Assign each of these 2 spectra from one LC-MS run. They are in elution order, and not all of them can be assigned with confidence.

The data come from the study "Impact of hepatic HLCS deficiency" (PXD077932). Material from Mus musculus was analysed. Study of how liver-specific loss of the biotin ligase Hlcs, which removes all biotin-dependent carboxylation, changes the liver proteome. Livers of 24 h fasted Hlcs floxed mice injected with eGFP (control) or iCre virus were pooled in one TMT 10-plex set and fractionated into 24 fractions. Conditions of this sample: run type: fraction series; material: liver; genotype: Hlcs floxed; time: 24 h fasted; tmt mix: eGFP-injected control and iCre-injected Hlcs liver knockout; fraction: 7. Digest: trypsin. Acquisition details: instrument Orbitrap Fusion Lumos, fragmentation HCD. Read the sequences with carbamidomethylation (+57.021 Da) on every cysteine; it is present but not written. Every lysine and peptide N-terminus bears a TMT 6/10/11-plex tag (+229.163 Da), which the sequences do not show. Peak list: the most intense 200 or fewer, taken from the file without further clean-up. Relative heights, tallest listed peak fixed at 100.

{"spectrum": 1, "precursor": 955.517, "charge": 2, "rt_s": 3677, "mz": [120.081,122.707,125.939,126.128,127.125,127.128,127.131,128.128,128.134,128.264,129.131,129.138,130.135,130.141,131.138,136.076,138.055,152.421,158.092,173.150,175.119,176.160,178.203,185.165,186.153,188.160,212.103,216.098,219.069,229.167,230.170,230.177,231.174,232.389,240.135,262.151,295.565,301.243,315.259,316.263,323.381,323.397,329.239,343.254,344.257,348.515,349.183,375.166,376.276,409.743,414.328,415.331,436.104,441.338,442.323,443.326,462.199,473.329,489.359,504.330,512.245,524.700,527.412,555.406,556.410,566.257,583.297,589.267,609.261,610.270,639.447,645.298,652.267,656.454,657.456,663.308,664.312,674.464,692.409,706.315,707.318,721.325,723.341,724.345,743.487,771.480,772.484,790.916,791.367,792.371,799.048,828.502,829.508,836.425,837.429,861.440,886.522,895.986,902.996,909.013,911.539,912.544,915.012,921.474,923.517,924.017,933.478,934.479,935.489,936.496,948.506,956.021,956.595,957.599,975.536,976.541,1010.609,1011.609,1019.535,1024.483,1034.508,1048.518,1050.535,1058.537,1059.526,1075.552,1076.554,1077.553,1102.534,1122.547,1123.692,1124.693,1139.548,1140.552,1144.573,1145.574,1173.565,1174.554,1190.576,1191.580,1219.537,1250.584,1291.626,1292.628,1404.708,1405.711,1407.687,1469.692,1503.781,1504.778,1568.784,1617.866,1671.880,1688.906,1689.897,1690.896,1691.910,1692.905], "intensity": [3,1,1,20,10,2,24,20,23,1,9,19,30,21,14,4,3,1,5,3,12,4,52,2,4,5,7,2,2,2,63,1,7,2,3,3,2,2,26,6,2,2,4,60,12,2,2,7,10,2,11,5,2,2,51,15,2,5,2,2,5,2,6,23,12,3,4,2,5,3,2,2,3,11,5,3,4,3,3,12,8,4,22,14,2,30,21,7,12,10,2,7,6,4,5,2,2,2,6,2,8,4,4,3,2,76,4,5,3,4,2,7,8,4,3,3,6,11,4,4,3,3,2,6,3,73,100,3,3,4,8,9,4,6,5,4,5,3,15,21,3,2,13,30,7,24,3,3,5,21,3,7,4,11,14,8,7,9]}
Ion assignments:
175.119 → y1+
262.151 → y2+
349.183 → y3+
512.245 → y4+
723.341 → y6+
836.425 → y7+
1139.548 → y10+
343.254 → b1+
442.323 → b2+
555.406 → b3+
656.454 → b4+
771.480 → b5+
828.502 → b6+
975.536 → b7+
158.092 → y1-NH3+
609.261 → y5-NH3+
706.315 → y6-NH3+
1075.552 → y10-CH4SO+
1190.576 → y11-CH4SO+
1291.626 → y12-CH4SO+
1404.708 → y13-CH4SO+
1503.781 → y14-CH4SO+
911.539 → b7-CH4SO+
1010.609 → b8-CH4SO+
1123.692 → b9-CH4SO+
315.259 → a1+
414.328 → a2+
527.412 → a3+
743.487 → a5+
923.517 → prec-CH4SO++
375.166 → internal-PNY
462.199 → internal-PNYS
136.076 → imm(Y)
230.170 → cleaved tag
126.128 → reporter ion
127.125 → reporter ion
127.128 → reporter ion
127.131 → reporter ion
128.128 → reporter ion
128.134 → reporter ion
129.131 → reporter ion
129.138 → reporter ion
130.135 → reporter ion
130.141 → reporter ion
131.138 → reporter ion
231.174 → cleaved tag M+1
316.263 → a1+ M+1
344.257 → b1+ M+1
415.331 → a2+ M+1
443.326 → b2+ M+1
556.410 → b3+ M+1
657.456 → b4+ M+1
707.318 → y6-NH3+ M+1
724.345 → y6+ M+1
772.484 → b5+ M+1
829.508 → b6+ M+1
912.544 → b7-CH4SO+ M+1
976.541 → b7+ M+1
1124.693 → b9-CH4SO+ M+1
1191.580 → y11-CH4SO+ M+1
Interpretation: LVITN[+0.9840]GM[+15.9949]VIPNYSSR
P(correct): 0.99
Other candidates: none
Monoisotopic mass: 1909.0182 Da; Intensity explained: 56%; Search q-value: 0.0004; Protein match: Urocanate hydratase (Uroc1, Q8VC12); Neutral mass: 1909.019 Da

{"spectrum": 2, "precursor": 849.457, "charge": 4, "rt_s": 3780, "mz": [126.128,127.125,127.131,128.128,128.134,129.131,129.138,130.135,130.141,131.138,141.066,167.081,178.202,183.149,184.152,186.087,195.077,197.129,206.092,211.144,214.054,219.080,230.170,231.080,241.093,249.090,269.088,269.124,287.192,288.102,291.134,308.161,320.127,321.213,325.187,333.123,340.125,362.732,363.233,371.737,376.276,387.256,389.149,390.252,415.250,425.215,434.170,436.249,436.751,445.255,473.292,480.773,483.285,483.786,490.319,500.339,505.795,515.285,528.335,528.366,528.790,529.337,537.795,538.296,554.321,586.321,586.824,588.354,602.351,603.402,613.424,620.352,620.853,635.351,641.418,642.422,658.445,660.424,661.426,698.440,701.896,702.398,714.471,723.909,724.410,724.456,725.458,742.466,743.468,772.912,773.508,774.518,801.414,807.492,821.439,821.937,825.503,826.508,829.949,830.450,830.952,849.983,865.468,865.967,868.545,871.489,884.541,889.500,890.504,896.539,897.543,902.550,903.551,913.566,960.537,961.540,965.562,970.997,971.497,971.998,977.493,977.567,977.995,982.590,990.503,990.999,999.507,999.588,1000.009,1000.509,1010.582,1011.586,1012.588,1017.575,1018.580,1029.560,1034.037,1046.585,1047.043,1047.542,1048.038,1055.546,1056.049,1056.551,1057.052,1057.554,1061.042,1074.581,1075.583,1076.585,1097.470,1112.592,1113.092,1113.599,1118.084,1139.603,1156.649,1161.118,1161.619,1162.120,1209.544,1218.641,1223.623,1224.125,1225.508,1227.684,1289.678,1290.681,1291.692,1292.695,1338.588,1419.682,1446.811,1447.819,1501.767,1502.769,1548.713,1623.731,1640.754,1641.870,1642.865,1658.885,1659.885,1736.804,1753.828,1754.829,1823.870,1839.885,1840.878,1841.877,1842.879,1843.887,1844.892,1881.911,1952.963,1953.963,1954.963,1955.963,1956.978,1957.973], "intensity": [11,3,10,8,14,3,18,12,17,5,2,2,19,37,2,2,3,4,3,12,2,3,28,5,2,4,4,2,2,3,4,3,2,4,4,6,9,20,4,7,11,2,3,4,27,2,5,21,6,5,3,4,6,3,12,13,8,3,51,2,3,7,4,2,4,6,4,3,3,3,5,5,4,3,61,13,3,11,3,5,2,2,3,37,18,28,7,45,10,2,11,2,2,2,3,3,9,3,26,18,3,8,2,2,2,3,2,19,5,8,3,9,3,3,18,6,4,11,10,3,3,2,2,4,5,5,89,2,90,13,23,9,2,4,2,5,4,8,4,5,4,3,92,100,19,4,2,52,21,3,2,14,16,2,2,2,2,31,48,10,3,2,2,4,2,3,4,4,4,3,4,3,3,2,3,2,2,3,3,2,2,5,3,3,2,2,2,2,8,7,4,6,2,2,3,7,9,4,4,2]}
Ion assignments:
376.276 → y1+
490.319 → y2+
603.402 → y3+
660.424 → y4+
773.508 → y5+
387.256 → y5++
902.550 → y6+
1017.575 → y7+
1446.811 → y11+
723.909 → y11++
1658.885 → y13+
829.949 → y13++
865.468 → y14++
970.997 → y17++
999.507 → y18++
1056.049 → y19++
1112.592 → y20++
1161.118 → y21++
287.192 → b1+
415.250 → b2+
528.335 → b3+
641.418 → b4+
742.466 → b5+
889.500 → b6+
960.537 → b7+
1074.581 → b8+
473.292 → y2-NH3+
884.541 → y6-H2O+
1156.649 → y8-NH3+
1227.684 → y9-NH3+
772.912 → y12-NH3++
1641.870 → y13-NH3+
821.439 → y13-NH3++
990.503 → y18-H2O++
1047.043 → y19-H2O++
724.456 → b5-H2O+
825.503 → b6-CH4SO+
871.489 → b6-H2O+
896.539 → b7-CH4SO+
1010.582 → b8-CH4SO+
1501.767 → b28-NH3++
500.339 → a3+
613.424 → a4+
714.471 → a5+
1046.585 → a8+
183.149 → internal-PI-CO
186.087 → internal-AN
211.144 → internal-PI
219.080 → internal-M[+15.9949]A
231.080 → internal-TM[+15.9949]-H2O
249.090 → internal-TM[+15.9949]
269.088 → internal-GN[-17.0265]GG
320.127 → internal-TM[+15.9949]A
325.187 → internal-NPI
333.123 → internal-M[+15.9949]AN
434.170 → internal-TM[+15.9949]AN
230.170 → cleaved tag
126.128 → reporter ion
127.125 → reporter ion
127.131 → reporter ion
128.128 → reporter ion
128.134 → reporter ion
129.131 → reporter ion
129.138 → reporter ion
130.135 → reporter ion
130.141 → reporter ion
131.138 → reporter ion
184.152 → internal-PI-CO M+1
529.337 → b3+ M+1
642.422 → b4+ M+1
661.426 → y4+ M+1
724.410 → y11++ M+1
725.458 → b5-H2O+ M+1
743.468 → b5+ M+1
774.518 → y5+ M+1
821.937 → y13-NH3++ M+1
826.508 → b6-CH4SO+ M+1
830.450 → y13++ M+1
830.952 → y13++ M+2
865.967 → y14++ M+1
890.504 → b6+ M+1
897.543 → b7-CH4SO+ M+1
903.551 → y6+ M+1
961.540 → b7+ M+1
971.497 → y17++ M+1
971.998 → y17++ M+2
990.999 → y18-H2O++ M+1
1000.009 → y18++ M+1
1000.509 → y18++ M+2
1011.586 → b8-CH4SO+ M+1
1012.588 → b8-CH4SO+ M+2
1018.580 → y7+ M+1
1047.542 → y19-H2O++ M+1
1048.038 → y19-H2O++ M+2
1056.551 → y19++ M+1
1057.052 → y19++ M+2
1057.554 → y19++ M+3
1075.583 → b8+ M+1
1076.585 → b8+ M+2
1113.092 → y20++ M+1
1113.599 → y20++ M+2
1161.619 → y21++ M+1
1162.120 → y21++ M+2
1447.819 → y11+ M+1
1642.865 → y13-NH3+ M+1
1659.885 → y13+ M+1
Interpretation: GQILTM[+15.9949]ANPIIGN[-17.0265]GGAPDTTARDELGLNK
P(correct): 0.70
Other candidates: none
Neutral mass: 3393.799 Da